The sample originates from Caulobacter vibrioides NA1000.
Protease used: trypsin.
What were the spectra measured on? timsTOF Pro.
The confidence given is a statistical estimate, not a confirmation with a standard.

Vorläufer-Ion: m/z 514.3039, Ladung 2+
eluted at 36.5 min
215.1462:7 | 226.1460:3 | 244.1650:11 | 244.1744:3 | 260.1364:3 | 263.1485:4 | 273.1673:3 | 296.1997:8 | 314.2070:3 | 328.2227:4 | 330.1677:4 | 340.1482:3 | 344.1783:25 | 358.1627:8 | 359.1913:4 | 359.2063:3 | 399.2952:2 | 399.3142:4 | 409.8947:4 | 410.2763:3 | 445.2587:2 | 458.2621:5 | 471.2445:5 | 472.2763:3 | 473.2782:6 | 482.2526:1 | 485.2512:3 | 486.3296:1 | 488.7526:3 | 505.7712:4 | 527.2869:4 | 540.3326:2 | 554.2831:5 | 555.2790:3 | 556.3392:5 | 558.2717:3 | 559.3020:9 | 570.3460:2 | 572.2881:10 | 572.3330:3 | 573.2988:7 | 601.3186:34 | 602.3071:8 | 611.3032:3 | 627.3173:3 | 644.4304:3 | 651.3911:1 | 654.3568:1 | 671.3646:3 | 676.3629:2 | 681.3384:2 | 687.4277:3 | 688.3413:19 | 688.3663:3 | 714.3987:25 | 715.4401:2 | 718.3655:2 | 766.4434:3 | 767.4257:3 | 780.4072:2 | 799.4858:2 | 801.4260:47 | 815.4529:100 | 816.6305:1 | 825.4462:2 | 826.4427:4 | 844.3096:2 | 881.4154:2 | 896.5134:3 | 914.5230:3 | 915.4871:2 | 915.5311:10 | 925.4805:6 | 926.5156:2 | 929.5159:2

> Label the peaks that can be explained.
244.1650: y2 +PK, 359.1913: y3 +D, 472.2763: y4 +L, 601.3186: y5 +E, 714.3987: y6 +L, 815.4529: y7 +T, 914.5230: y8 +V, 314.2070: b3 +LVT, 556.3392: b5 +LE, 896.5134: y8-H2O, 296.1997: b3-H2O, 766.4434: b7-H2O, 340.1482: internal-ELD-H2O, 344.1783: internal-TLE, 358.1627: internal-ELD, 471.2445: internal-LELD

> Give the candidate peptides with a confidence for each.
LVTLELDPK
ID confidence: 0.99